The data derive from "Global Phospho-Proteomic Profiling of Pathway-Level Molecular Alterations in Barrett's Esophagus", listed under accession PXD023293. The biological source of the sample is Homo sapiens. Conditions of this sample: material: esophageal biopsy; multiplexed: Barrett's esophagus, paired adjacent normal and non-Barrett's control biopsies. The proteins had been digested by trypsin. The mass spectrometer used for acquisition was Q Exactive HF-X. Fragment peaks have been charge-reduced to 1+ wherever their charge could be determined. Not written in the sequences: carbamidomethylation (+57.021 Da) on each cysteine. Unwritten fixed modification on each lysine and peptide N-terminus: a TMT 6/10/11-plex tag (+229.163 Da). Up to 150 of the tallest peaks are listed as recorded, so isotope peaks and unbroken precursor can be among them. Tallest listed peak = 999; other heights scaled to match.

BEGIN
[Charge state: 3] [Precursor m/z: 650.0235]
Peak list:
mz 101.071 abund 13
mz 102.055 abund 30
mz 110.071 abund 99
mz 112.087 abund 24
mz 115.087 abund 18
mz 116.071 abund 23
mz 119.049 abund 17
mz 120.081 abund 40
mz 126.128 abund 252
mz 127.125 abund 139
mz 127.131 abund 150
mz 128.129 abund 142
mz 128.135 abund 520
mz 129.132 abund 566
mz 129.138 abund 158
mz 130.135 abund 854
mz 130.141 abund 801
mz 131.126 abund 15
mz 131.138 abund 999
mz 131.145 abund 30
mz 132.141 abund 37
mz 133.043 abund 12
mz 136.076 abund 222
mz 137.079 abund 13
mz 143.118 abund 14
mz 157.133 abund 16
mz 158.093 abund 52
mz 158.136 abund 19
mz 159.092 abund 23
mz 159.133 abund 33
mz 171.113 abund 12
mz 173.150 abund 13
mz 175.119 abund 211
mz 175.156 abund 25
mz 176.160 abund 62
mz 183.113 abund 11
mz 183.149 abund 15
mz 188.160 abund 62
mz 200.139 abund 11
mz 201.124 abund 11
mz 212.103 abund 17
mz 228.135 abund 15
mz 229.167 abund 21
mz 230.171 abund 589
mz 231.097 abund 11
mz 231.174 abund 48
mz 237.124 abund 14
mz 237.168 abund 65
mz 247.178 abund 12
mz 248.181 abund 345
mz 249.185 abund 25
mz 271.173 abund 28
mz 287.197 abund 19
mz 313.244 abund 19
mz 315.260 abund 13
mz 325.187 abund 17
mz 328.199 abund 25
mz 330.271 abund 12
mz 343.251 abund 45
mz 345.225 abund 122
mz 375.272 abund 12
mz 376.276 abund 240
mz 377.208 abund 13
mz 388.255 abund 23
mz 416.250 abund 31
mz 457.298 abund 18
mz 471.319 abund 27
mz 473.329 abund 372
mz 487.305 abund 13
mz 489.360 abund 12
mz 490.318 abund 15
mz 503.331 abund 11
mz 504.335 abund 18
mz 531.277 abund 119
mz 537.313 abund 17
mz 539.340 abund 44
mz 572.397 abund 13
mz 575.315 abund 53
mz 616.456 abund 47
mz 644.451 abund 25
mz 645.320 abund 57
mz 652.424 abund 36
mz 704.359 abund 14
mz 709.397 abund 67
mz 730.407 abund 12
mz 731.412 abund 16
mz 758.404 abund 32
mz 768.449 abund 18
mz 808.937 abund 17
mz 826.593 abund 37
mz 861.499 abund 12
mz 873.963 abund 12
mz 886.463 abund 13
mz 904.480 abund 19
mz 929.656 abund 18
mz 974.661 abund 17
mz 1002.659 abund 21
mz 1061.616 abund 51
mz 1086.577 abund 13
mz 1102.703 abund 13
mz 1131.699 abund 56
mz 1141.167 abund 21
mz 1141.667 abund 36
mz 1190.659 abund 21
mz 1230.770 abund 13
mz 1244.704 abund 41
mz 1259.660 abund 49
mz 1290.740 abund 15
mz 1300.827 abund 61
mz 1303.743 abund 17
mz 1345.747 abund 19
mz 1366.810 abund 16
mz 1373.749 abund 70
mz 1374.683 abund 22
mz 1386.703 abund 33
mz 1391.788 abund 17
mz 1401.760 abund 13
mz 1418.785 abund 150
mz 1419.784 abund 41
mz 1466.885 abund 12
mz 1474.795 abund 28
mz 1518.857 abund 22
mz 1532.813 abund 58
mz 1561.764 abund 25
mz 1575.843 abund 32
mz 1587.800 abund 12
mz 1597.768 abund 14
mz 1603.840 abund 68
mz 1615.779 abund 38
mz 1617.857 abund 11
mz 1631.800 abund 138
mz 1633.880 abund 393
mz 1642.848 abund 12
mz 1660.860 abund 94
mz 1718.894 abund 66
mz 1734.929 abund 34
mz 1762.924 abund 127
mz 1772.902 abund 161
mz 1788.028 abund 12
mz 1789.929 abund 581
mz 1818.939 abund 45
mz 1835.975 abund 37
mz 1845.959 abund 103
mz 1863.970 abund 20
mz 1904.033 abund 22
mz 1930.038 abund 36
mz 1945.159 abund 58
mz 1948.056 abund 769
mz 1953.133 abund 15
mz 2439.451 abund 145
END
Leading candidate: WDNLEKETEGLR
P(correct): 99%
Formula: C80[13C]8H140N20[15N]2O27; Intensity explained: 59%; Source protein: Apolipoprotein A-I (APOA1, P02647); Organism: Homo sapiens; Specificity: one end was not made by the enzyme; Order taken from the database: none
Annotation: 102.06 [Imm-E], 112.09 [Imm-R-NH3], 126.13 [reporter ion], 127.13 [reporter ion], 127.13 [reporter ion], 128.13 [reporter ion], 128.14 [reporter ion], 129.13 [reporter ion], 129.14 [reporter ion], 130.14 [reporter ion], 130.14 [reporter ion], 131.14 [reporter ion], 131.15 [reporter ion], 132.14 [reporter ion isotope], 158.09 [y1-NH3], 159.09 [Imm-W], 175.12 [y1], 230.17 [cleaved tag], 231.17 [cleaved tag isotope], 271.17 [y2-NH3], 328.20 [y3-NH3], 345.23 [y3], 388.26 [a1], 416.25 [b1], 531.28 [b2], 575.32 [y5], 645.32 [b3], 704.36 [y6], 709.40 [y10 2+], 730.41 [a4], 758.40 [b4], 1061.62 [y7], 1190.66 [y8], 1244.70 [b6], 1303.74 [y9], 1345.75 [a7], 1373.75 [b7], 1474.80 [b8], 1532.81 [y11], 1575.84 [a9], 1603.84 [b9], 1642.85 [b10-H2O], 1660.86 [b10], 1948.06 [prec]